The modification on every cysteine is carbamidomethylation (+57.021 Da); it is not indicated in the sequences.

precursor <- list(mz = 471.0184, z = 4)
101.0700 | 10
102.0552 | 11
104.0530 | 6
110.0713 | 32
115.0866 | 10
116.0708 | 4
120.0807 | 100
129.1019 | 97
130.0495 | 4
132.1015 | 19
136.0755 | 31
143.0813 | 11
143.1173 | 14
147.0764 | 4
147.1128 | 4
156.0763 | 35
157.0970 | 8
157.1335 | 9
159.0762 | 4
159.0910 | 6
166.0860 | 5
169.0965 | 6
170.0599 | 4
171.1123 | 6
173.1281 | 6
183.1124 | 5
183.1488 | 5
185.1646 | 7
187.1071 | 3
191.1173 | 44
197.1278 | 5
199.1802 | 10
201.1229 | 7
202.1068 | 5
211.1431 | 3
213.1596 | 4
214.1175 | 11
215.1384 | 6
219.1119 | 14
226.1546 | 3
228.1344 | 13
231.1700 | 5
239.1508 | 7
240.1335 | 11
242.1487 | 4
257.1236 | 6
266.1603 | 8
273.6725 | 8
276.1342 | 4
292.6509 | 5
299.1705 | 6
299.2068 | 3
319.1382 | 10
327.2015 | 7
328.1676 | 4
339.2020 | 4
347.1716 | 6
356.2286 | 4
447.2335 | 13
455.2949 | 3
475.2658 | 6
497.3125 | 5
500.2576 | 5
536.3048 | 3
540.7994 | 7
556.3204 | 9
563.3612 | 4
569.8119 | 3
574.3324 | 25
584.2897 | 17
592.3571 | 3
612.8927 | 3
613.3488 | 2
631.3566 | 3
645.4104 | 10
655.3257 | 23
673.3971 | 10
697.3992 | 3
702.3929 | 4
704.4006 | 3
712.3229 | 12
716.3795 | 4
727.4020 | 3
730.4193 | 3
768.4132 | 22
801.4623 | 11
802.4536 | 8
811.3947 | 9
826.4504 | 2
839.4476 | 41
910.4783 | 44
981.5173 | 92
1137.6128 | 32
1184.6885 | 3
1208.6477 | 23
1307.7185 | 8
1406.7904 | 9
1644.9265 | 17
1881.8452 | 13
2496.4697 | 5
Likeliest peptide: AFQKVVAGVAAALAHKYH (99%)
Modified residues: none
Elemental formula: C88H137N25O21
Precursor mass error: +1.3 ppm
Matched intensity: 74%
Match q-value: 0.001
Organism: Mus musculus
Neutral mass: 1880.044 Da
Order not fixed by the main ion series: A1-F2
Matched peaks: immonium Q (101.0700) | immonium H (110.0713) | internal-AA-28 (115.0866) | immonium F (120.0807) | internal-GV-28 (129.1019) | immonium Y (136.0755) | internal-AA (143.0813) | internal-VA-28 (143.1173) | y1 (156.0763) | internal-GV (157.0970) | internal-VA (171.1123) | a2 (191.1173) | internal-AAA (214.1175) | b2 (219.1119) | internal-VAG (228.1344) | internal-VAA (242.1487) | internal-HK (266.1603) | internal-FQ (276.1342) | y4(2+) (292.6509) | internal-AGVA (299.1705) | y2 (319.1382) | internal-VVAG (327.2015) | y5(2+) (328.1676) | b3 (347.1716) | internal-QKV (356.2286) | y3 (447.2335) | internal-QKVV (455.2949) | b4 (475.2658) | internal-AHKY (500.2576) | y10(2+) (540.7994) | b5-18 (556.3204) | b5 (574.3324) | y4 (584.2897) | a6 (645.4104) | y5 (655.3257) | b6 (673.3971) | b7-17 (727.4020) | y6 (768.4132) | b8 (801.4623) | y7 (839.4476) | y8 (910.4783) | y9 (981.5173) | y11 (1137.6128) | y12 (1208.6477) | y13 (1307.7185) | y14 (1406.7904)

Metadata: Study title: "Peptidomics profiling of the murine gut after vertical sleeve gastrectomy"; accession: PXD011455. Derived from Mus musculus. Sample details: extract: 80% acetonitrile supernatant, HLB solid phase extraction, reduced and alkylated peptides. The experiment did not involve protease digestion of the sample. MS used: Q Exactive.